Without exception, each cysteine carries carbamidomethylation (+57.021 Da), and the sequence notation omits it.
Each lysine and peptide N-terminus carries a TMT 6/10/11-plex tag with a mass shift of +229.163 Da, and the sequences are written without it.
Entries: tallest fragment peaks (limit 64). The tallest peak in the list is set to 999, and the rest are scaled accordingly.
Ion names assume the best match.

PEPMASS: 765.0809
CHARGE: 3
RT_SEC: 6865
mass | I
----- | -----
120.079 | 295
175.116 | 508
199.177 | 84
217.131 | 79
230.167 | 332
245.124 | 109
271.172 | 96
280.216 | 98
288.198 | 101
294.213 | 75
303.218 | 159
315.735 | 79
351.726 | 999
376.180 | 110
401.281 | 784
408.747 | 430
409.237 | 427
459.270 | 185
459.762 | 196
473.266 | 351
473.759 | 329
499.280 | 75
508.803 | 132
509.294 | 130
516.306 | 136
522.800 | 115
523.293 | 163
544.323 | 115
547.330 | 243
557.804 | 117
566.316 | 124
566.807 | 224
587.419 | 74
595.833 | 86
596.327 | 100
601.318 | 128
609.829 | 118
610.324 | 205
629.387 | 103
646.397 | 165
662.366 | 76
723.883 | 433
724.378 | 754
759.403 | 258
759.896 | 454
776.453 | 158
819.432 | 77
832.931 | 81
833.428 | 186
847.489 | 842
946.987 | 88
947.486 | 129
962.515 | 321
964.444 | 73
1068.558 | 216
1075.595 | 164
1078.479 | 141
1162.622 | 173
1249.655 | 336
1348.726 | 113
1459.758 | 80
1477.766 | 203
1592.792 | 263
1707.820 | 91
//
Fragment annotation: {"y1": 175.116, "y2": 288.198, "y3": 401.281, "y4": 516.306, "y5": 629.387, "y6": 776.453, "y7": 847.489, "y8": 962.515, "y9": 1075.595, "y10": 1162.622, "y11": 1249.655, "y12": 1348.726, "y13": 1477.766, "y14": 1592.792, "b1": 587.419, "b1++": 294.213, "b3++": 408.747, "b4++": 473.266, "b5++": 522.800, "b6++": 566.316, "b7++": 609.829, "b9++": 723.883, "b10++": 759.403, "b11++": 832.931, "b13++": 946.987, "y2-NH3": 271.172, "y4-NH3": 499.280, "y13-H2O": 1459.758, "b6-NH3++": 557.804, "b7-NH3++": 601.318, "internal-FLD": 376.180, "immonium F": 120.079, "intact tag": 230.167, "b9++ M+1": 724.378, "b13++ M+1": 947.486}
Proposed sequence: KNDEVSSLDAFLDLIR (very likely, 90%)
Modified residues: only the fixed ones
Molecular formula: C96[13C]8H171N23[15N]2O32
Calculated monoisotopic mass: 2292.2731 Da
Precursor mass error: -22.8 ppm
Backbone bonds with an ion: 15 of 15
Protein match: Excitatory amino acid transporter 2 (Slc1a2, P43006)
Residues: 158-173
Species: Mus musculus

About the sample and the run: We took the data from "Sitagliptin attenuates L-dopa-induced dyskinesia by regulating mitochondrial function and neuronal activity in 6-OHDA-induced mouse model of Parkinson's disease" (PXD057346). The sample is from Mus musculus. Sample conditions: run type: fraction series; material: striatum; mixed conditions: vehicle + L-dopa and sitagliptin + L-dopa; fraction: fraction 11. The digestion used trypsin. Instrument: Orbitrap Exploris 240; fragmentation: HCD.